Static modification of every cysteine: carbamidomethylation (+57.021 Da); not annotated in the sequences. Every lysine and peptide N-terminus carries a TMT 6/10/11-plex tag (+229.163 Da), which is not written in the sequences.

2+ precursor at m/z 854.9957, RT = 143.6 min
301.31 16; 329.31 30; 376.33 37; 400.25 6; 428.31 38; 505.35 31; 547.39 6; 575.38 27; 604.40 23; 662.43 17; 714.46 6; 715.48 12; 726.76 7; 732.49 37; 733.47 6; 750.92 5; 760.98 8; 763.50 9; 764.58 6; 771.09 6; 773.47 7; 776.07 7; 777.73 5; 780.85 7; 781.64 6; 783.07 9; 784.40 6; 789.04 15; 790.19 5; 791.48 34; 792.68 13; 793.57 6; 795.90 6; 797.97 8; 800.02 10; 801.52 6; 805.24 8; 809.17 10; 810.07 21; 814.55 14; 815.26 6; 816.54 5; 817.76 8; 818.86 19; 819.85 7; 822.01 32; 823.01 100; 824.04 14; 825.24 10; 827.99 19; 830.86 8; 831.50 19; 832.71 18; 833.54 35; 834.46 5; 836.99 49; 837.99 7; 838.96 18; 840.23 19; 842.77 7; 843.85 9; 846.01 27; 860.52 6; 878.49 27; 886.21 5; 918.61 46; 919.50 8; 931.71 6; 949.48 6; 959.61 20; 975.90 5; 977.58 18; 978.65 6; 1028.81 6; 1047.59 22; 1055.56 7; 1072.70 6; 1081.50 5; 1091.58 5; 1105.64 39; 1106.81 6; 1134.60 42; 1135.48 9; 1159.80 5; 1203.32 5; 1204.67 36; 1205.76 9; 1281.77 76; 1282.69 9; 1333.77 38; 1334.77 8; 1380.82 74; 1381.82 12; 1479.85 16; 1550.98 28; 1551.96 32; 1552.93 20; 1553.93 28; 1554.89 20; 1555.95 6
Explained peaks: 1281.77 -> y9, 1380.82 -> y10, 918.61 -> y6, 1134.60 -> y8, 1105.64 -> b8, 428.31 -> b2, 1333.77 -> b10, 732.49 -> y4, 376.33 -> y1, 1204.67 -> b9, 791.48 -> b5, 505.35 -> y2, 329.31 -> b1, 878.49 -> b6, 575.38 -> b3, 846.01 -> p-18^2, 604.40 -> y3, 1047.59 -> y7, 959.61 -> b7-18, 831.50 -> y5, 977.58 -> b7, 662.43 -> b4, 301.31 -> a1, 814.55 -> y5-17, 1381.82 -> y10 isotope, 715.48 -> y4-17, 1205.76 -> b9 isotope, 763.50 -> a5, 1282.69 -> y9 isotope, 1135.48 -> y8 isotope, 919.50 -> y6 isotope, 1334.77 -> b10 isotope, 773.47 -> b5-18, 860.52 -> b6-18, 547.39 -> a3, 733.47 -> y4 isotope, 1106.81 -> b8 isotope, 714.46 -> y4-18, 400.25 -> a2, 978.65 -> b7 isotope
Best hit: VVFSESVQVEK
Match probability: 0.99
Mods: only the fixed ones
Elemental formula: C72[13C]8H131N15[15N]2O23
Matched intensity: 54%
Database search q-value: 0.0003
Protein: Periplakin (Ppl, Q9R269)
Taxon: Mus musculus
Order not fixed by the main ion series: none

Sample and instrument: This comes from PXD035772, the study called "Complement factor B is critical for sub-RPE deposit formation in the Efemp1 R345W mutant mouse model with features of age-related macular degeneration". The analysed material came from Mus musculus. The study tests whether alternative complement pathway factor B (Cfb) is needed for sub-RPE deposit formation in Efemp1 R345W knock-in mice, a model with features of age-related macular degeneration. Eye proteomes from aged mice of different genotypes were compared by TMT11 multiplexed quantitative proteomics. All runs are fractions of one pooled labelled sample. Cleavage enzyme: trypsin. Fragmentation was carried out by CID, with Orbitrap Fusion Lumos as the instrument. Fragment tolerance: 0.5 m/z.